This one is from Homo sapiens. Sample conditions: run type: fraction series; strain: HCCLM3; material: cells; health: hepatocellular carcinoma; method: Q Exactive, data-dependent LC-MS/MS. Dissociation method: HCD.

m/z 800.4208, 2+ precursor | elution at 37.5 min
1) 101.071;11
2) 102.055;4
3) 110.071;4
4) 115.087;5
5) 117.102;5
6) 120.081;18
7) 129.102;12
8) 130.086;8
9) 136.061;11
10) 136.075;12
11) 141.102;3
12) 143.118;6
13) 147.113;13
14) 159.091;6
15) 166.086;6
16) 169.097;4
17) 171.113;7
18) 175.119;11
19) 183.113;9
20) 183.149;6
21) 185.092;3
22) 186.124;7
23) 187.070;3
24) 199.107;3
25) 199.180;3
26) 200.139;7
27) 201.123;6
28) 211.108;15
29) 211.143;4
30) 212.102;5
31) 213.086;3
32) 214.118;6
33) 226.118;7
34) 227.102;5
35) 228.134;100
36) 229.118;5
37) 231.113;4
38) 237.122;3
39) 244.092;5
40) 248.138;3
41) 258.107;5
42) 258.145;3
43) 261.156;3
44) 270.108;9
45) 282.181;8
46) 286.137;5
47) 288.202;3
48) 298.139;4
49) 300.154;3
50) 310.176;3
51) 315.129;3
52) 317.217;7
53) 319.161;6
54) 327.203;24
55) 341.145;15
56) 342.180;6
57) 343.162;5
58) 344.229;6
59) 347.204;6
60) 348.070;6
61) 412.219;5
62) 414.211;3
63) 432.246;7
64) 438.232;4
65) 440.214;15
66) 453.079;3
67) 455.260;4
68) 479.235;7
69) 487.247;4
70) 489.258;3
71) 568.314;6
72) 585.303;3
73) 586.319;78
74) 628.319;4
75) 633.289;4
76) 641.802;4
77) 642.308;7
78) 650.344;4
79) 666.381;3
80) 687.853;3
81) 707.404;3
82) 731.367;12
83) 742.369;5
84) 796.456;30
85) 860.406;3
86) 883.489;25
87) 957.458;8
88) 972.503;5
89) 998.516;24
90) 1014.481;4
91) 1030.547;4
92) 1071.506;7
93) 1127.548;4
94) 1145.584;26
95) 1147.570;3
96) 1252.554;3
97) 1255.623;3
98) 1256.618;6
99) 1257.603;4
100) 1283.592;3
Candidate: LNVQFN[+0.9840]SPLPGDAVK, very strong
Modifications: deamidation on N6
Calculated mass: 1598.8304 Da
Precursor error: -2.1 ppm
Share of listed intensity explained: 64%
From protein: Filamin-B (FLNB, O75369)
Organism: Homo sapiens
Measured neutral mass: 1598.827 Da
Fragment matches:
101.071	Imm-Q
120.081	Imm-F
129.102	y1-18
130.086	y1-17
143.118	internal AV-28
147.113	y1
171.113	internal AV
183.149	internal PL-28
185.092	internal SP
186.124	internal NV-28
187.070	internal DA
200.139	a2
211.108	b2-17
211.143	internal PL
214.118	internal NV
228.134	b2
244.092	internal GDA
270.108	internal PGD
286.137	internal DAV
310.176	b3-17
317.217	y3
327.203	b3
341.145	internal PGDA
342.180	internal NVQ
343.162	internal GDAV
432.246	y4
438.232	b4-17
440.214	internal PGDAV
455.260	b4
568.314	y6-18
585.303	b5-17
586.319	y6
628.319	y12-18^2+
796.456	y8
883.489	y9
998.516	y10
1145.584	y11
1255.623	y12-18
1256.618	y12-17